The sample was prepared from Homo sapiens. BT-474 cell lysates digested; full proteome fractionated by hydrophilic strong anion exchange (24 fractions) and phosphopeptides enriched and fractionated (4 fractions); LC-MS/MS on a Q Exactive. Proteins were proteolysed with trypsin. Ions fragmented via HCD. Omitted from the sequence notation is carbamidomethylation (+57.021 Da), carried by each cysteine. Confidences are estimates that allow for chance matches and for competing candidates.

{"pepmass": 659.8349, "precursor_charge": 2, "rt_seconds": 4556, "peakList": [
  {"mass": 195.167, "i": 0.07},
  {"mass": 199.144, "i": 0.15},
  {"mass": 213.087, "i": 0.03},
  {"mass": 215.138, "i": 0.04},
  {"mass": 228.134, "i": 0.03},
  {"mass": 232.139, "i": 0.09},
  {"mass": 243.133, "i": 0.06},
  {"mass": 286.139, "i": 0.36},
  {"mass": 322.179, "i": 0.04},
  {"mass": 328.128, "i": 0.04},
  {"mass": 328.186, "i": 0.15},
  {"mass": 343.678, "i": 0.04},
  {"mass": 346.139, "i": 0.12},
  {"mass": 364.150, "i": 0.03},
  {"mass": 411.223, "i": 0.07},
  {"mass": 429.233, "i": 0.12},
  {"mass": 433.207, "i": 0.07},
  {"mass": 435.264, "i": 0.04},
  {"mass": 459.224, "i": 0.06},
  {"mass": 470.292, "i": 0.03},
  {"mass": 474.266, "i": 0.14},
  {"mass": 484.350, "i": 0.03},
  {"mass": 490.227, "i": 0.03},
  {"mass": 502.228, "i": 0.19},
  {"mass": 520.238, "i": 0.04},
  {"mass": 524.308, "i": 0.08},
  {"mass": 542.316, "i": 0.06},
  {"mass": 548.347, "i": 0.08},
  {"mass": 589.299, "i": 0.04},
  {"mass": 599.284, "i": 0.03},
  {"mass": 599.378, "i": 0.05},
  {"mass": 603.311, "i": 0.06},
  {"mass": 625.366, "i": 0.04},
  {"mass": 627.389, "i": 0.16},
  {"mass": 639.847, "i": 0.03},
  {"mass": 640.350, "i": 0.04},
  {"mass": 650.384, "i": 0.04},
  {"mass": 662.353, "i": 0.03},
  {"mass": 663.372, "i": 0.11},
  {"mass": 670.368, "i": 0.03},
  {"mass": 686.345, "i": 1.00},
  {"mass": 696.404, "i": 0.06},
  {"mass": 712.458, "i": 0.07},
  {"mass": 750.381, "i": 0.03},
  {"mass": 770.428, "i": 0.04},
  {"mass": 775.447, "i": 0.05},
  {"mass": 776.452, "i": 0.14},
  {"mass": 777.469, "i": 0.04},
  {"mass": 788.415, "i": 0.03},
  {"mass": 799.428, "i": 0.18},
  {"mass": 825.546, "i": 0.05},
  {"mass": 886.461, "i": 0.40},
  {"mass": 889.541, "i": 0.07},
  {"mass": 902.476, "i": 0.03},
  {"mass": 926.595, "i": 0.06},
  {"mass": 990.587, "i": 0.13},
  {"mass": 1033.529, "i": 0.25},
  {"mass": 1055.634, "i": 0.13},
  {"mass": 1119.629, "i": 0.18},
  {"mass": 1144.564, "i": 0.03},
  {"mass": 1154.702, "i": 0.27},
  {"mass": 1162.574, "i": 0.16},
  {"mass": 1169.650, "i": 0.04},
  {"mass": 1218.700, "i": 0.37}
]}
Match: (+43.01)-IEFSLPDLEGR
ID confidence: confident
Also possible: n/a
Elemental formula: C58H91N15O20 | Theoretical neutral mass: 1317.6565 Da | Precursor mass error: -0.9 ppm | Share of listed intensity explained: 48% | Cleavages seen: 8 of 10 | From protein: 26S proteasome regulatory subunit 7 (PSMC2, P35998) | Species: Homo sapiens | Precursor neutral mass: 1317.655 Da | Residues the ladder does not order: L8-E9, G10-R11
Interpreted peaks: 213.087 is int(PD), 215.138 is int(LE-CO), 232.139 is y2, 243.133 is int(LE), 286.139 is b2, 343.678 is y6++, 346.139 is int(EFS-H2O), 364.150 is int(EFS), 433.207 is b3, 474.266 is y4, 502.228 is b4-H2O, 520.238 is b4, 589.299 is y5, 686.345 is y6, 799.428 is y7, 886.461 is y8, 1033.529 is y9, 1162.574 is y10